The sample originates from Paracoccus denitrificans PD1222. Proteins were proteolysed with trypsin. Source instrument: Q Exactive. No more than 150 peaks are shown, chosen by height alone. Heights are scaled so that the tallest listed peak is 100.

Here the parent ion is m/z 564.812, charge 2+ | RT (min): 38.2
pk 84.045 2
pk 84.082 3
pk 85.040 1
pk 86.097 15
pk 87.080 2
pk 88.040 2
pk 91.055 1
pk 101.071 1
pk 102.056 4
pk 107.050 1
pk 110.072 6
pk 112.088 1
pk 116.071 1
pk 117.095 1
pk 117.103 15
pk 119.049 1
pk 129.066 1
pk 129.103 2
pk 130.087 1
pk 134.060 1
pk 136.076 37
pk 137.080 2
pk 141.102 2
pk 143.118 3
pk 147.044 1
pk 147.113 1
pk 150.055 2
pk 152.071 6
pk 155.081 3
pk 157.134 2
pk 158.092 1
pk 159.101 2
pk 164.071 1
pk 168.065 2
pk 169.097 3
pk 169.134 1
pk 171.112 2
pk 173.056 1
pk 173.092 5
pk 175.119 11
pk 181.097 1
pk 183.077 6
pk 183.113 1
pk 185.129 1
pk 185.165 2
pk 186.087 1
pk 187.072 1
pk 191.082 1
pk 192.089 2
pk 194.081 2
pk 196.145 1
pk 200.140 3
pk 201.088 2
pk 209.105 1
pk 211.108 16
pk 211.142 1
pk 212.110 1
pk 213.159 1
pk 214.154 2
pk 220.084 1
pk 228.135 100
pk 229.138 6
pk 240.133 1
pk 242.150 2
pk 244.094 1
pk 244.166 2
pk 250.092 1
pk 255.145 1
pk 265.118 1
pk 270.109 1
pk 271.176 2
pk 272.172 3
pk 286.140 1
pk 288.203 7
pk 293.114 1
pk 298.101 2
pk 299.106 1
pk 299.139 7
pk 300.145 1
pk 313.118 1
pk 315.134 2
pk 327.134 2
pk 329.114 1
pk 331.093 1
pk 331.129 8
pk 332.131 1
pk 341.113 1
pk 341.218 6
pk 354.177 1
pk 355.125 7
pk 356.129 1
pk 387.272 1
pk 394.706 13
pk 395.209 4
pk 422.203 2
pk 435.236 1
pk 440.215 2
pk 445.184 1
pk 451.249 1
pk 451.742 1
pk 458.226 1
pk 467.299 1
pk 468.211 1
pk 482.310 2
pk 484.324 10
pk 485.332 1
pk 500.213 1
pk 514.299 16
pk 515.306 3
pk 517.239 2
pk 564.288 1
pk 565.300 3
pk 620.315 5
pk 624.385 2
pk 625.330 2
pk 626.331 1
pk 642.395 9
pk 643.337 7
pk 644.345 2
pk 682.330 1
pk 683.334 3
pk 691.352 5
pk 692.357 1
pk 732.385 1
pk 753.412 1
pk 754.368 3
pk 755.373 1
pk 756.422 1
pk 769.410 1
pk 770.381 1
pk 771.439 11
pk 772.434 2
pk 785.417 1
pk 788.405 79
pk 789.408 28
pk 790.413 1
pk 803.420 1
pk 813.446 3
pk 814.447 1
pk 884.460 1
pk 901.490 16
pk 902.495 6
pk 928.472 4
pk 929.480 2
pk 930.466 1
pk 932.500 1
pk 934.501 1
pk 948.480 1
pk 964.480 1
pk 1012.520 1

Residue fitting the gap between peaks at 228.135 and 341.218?
The gap equals 113.083 and corresponds to leucine or isoleucine (L/I), which has a residue mass of 113.084.

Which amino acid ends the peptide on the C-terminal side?
That is arginine (R).

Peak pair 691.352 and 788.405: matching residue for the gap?
The residue matching the gap of 97.053 is proline (P), residue mass 97.053.

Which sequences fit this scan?
VQIPAGQYPR
ID confidence: confident, 99%

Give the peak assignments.
- Imm-Q-NH3, 84.045
- Imm-L/I, 86.097
- Imm-Q, 101.071
- Imm-R-NH3, 112.088
- internal AG, 129.066
- Imm-Y, 136.076
- Imm-Y 13C, 137.080
- internal PA-CO, 141.102
- y1-NH3, 158.092
- internal PA, 169.097
- y1, 175.119
- internal GQ, 186.087
- a2, 200.140
- b2-NH3, 211.108
- b2-NH3 13C, 212.110
- internal QI-CO, 214.154
- b2, 228.135
- b2 13C, 229.138
- internal QI, 242.150
- y2-NH3, 255.145
- y2, 272.172
- b3, 341.218
- internal PAGQ, 354.177
- y7²⁺, 394.706
- y7²⁺ 13C, 395.209
- y3, 435.236
- y8²⁺, 451.249
- internal PAGQY, 517.239
- y5, 620.315
- y6, 691.352
- y6 13C, 692.357
- y7, 788.405
- y7 13C, 789.408
- y7 13C2, 790.413
- y8-NH3, 884.460
- y8, 901.490
- y8 13C, 902.495
- y9-NH3, 1012.520